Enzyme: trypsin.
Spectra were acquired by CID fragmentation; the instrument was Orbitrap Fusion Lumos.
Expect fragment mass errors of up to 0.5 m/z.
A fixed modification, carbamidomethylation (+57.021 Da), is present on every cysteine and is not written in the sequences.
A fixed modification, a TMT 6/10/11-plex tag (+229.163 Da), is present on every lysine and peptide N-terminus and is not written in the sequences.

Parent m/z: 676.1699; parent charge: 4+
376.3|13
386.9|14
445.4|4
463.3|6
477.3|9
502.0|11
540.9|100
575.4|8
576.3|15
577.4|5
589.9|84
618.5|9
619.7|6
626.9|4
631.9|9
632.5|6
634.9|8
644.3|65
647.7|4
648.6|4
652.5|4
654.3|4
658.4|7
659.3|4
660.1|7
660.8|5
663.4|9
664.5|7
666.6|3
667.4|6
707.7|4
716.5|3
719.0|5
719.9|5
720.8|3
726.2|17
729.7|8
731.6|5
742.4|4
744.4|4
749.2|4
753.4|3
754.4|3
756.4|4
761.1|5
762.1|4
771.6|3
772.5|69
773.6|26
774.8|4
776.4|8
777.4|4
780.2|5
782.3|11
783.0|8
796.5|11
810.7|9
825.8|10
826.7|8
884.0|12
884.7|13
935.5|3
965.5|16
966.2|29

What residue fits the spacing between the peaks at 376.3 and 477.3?
The separation is 101.0, consistent with threonine (T) at residue mass 101.0.

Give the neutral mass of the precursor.
2700.650 Da, obtained as 4 × (m/z − 1.00728).

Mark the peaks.
376.3 -> y1+, 477.3 -> y2+, 576.3 -> y3+, 772.5 -> y5+, 386.9 -> y5++, 935.5 -> y6+, 776.4 -> b5+, 502.0 -> b7++, 575.4 -> b8++, 631.9 -> b9++, 810.7 -> b10++, 884.0 -> b11++, 965.5 -> b12++, 577.4 -> y3+ isotope, 773.6 -> y5+ isotope, 777.4 -> b5+ isotope

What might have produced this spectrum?
ALAQYLLFLKFYPVVTK
Assignment confidence: confident, 99%